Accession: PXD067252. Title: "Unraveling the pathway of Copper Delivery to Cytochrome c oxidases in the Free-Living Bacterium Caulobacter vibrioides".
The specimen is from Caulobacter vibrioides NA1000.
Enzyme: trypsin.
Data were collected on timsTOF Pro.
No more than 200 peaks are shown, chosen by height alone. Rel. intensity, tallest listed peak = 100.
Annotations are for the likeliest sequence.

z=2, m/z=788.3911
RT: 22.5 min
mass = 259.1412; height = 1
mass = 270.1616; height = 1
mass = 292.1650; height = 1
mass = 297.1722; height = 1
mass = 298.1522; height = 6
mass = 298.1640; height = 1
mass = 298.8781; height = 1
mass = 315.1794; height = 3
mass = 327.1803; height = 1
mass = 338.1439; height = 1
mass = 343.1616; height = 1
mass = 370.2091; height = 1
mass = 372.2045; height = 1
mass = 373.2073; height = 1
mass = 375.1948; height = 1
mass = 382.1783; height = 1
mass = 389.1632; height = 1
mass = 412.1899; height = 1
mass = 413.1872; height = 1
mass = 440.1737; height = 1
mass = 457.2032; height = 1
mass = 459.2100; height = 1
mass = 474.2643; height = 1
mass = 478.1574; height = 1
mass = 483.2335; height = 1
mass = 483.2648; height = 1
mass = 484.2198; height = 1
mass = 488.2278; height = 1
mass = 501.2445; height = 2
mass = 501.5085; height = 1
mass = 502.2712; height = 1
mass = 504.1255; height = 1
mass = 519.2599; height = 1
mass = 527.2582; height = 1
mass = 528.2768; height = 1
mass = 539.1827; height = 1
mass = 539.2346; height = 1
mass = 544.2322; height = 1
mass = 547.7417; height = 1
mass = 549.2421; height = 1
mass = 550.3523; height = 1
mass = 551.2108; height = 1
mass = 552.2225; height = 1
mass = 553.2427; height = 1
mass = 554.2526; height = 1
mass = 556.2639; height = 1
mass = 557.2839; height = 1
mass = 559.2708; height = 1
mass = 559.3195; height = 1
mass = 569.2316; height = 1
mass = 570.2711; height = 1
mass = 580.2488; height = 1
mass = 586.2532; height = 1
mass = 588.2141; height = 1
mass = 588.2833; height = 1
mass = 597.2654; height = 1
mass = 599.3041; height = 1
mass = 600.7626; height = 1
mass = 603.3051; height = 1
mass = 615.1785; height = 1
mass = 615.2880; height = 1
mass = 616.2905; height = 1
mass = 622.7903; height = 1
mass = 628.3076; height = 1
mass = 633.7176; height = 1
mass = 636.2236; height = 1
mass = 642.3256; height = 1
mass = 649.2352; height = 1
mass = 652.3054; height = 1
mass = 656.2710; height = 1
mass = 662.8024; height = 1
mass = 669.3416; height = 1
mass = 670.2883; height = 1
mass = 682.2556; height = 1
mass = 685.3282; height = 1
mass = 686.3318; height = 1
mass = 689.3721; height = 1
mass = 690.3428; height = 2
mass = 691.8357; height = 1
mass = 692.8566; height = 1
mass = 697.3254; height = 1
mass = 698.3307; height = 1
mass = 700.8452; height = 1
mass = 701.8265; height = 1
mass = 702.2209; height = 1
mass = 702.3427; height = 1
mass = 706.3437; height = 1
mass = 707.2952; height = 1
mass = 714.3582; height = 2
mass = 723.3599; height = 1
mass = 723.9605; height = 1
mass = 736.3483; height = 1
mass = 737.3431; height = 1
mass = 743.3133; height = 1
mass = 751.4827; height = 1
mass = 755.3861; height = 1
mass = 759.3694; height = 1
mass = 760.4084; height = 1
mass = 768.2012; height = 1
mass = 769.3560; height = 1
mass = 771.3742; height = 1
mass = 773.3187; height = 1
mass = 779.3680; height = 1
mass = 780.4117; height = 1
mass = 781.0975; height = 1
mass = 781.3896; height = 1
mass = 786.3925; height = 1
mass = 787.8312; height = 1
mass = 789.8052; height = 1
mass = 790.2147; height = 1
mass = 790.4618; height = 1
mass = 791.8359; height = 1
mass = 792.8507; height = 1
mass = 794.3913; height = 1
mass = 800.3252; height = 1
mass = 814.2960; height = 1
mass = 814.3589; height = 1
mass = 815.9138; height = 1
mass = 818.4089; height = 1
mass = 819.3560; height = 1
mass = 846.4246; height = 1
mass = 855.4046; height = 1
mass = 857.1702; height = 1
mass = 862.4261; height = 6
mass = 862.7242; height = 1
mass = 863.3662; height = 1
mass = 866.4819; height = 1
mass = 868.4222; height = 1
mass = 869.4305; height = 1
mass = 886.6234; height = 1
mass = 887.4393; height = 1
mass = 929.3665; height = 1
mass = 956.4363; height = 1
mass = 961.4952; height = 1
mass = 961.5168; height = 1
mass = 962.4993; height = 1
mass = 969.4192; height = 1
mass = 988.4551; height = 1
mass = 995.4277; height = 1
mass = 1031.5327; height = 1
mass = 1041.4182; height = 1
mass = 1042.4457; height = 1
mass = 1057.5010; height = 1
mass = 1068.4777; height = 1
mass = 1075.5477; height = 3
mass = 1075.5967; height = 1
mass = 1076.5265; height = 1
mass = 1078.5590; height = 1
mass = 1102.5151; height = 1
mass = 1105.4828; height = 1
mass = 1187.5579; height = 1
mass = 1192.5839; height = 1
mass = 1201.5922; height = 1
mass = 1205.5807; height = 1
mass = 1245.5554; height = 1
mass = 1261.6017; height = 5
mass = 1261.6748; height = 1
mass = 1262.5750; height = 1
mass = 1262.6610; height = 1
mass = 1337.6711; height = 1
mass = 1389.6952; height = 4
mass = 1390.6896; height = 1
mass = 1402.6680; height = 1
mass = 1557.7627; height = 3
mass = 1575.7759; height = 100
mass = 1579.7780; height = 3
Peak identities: y(3) 375.1948; y(4) 474.2643; y(5) 603.3051; y(6) 690.3428; y(8) 862.4261; y(9) 961.4952; y(10) 1075.5477; y(12) 1261.6017; y(13) 1389.6952; b(2) 315.1794; b(3) 372.2045; b(4) 501.2445; b(5) 615.2880; b(6) 714.3582; b(10) 1102.5151; b(11) 1201.5922; y(11)-NH3 1187.5579; y(12)-NH3++ 622.7903; b(2)-H2O 297.1722; b(2)-NH3 298.1522; b(4)-H2O 483.2335; b(4)-NH3 484.2198; b(6)-NH3 697.3254; b(8)-H2O 868.4222; b(9)-NH3 956.4363; b(12)-NH3++ 628.3076; prec 1575.7759; int ENV 343.1616; b(5) isotope 616.2905; b(6)-NH3 isotope 698.3307; b(8)-H2O isotope 869.4305; y(9) isotope 962.4993; y(13) isotope 1390.6896
Possible identities:
1. WKGENVATSEVAER - 0.90
PTMs: none; Molecular formula: C67H106N20O24; Calculated monoisotopic mass: 1574.7689 Da; Intensity explained: 78%; Bonds covered: 10 of 13; Protein match: Very-long-chain acyl-CoA synthetase (CCNA_02384, A0A0H3CAI6); Protein's organism: Caulobacter vibrioides; Observed mass: 1574.768 Da; Order not fixed by the main ion series: A7-T8, A12-R14